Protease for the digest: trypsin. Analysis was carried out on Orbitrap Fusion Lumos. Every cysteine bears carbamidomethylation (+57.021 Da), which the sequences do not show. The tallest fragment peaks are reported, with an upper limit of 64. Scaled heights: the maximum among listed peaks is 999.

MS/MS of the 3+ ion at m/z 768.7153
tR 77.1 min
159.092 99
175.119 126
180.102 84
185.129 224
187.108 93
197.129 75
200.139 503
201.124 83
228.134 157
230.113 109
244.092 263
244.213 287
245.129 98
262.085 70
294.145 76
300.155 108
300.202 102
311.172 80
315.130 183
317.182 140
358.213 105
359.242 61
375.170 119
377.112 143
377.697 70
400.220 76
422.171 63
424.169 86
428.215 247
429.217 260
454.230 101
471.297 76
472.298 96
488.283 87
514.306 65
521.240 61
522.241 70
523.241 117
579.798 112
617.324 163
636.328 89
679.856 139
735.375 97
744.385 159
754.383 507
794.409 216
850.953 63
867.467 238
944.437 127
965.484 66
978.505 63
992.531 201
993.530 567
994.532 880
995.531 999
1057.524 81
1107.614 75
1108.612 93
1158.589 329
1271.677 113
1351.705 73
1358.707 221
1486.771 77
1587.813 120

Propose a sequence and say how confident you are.
NLM(ox)NDLTQSLYQIHEEALR
Probability: 99%

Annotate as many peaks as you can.
995.531 y8, 754.383 y6, 200.139 a2, 1158.589 y9, 867.467 y7, 185.129 internal AL, 1358.707 y11, 794.409 y13²⁺, 617.324 y5, 228.134 b2, 377.112 internal M(ox)ND, 679.856 y11²⁺, 175.119 y1, 1587.813 y13, 375.170 b3, 1271.677 y10, 579.798 y9²⁺, 230.113 internal TQ, 735.375 y12-NH3²⁺, 488.283 y4, 201.124 internal SL, 311.172 b3-CH4SO, 1486.771 y12, 262.085 internal M(ox)N, 377.697 y6²⁺, 965.484 y16²⁺, 850.953 y14²⁺, 978.505 y8-NH3, 359.242 y3

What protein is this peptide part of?
Proteasome regulatory subunit, putative (EHI_074770, C4M9F1), residues 68 to 86.

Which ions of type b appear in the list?
b2 and b3.